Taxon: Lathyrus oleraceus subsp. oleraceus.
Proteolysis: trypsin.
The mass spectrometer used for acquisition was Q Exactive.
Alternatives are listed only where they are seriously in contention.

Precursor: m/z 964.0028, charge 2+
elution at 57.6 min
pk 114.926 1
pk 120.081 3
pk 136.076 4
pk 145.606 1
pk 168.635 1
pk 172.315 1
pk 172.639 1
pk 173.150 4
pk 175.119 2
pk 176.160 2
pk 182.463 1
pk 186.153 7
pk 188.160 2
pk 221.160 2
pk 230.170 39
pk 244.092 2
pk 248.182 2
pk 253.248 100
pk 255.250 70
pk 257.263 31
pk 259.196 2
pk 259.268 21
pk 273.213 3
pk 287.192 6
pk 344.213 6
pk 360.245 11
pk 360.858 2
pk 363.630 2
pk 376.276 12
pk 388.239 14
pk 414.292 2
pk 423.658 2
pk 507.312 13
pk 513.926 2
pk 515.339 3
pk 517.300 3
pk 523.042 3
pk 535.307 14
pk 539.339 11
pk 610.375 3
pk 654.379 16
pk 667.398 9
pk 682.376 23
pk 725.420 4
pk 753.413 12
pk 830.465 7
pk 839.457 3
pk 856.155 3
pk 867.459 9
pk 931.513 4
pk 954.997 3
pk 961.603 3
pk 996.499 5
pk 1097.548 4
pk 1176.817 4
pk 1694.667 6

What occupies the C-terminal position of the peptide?
It is lysine (K).

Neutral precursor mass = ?
That works out to 1925.991 Da: (m/z − 1.00728) × 2.

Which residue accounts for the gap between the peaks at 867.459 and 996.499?
The gap comes to 129.040. The residue that fits is glutamate (E), residue mass 129.043.

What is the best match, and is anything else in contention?
[TMT6plex]-GTFFANETYGAYK[TMT6plex]
Confidence: 99%

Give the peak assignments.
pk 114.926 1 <?>
pk 120.081 3 <immonium F>
pk 136.076 4 <immonium Y>
pk 145.606 1 <?>
pk 168.635 1 <?>
pk 172.315 1 <?>
pk 172.639 1 <?>
pk 173.150 4 <?>
pk 175.119 2 <?>
pk 176.160 2 <?>
pk 182.463 1 <?>
pk 186.153 7 <?>
pk 188.160 2 <?>
pk 221.160 2 <?>
pk 230.170 39 <intact tag>
pk 244.092 2 <?>
pk 248.182 2 <?>
pk 253.248 100 <?>
pk 255.250 70 <?>
pk 257.263 31 <?>
pk 259.196 2 <a1>
pk 259.268 21 <?>
pk 273.213 3 <?>
pk 287.192 6 <b1>
pk 344.213 6 <?>
pk 360.245 11 <a2>
pk 360.858 2 <?>
pk 363.630 2 <?>
pk 376.276 12 <y1>
pk 388.239 14 <b2>
pk 414.292 2 <?>
pk 423.658 2 <?>
pk 507.312 13 <a3>
pk 513.926 2 <?>
pk 515.339 3 <?>
pk 517.300 3 <b3-H2O>
pk 523.042 3 <?>
pk 535.307 14 <b3>
pk 539.339 11 <y2>
pk 610.375 3 <y3>
pk 654.379 16 <a4>
pk 667.398 9 <y4>
pk 682.376 23 <b4>
pk 725.420 4 <a5>
pk 753.413 12 <b5>
pk 830.465 7 <y5>
pk 839.457 3 <a6>
pk 856.155 3 <?>
pk 867.459 9 <b6>
pk 931.513 4 <y6>
pk 954.997 3 <p-H2O^2>
pk 961.603 3 <?>
pk 996.499 5 <b7>
pk 1097.548 4 <b8>
pk 1176.817 4 <?>
pk 1694.667 6 <?>

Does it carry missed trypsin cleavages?
No, none.

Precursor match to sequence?
Calculation gives m/z 964.0037, hence an error of -1.0 ppm.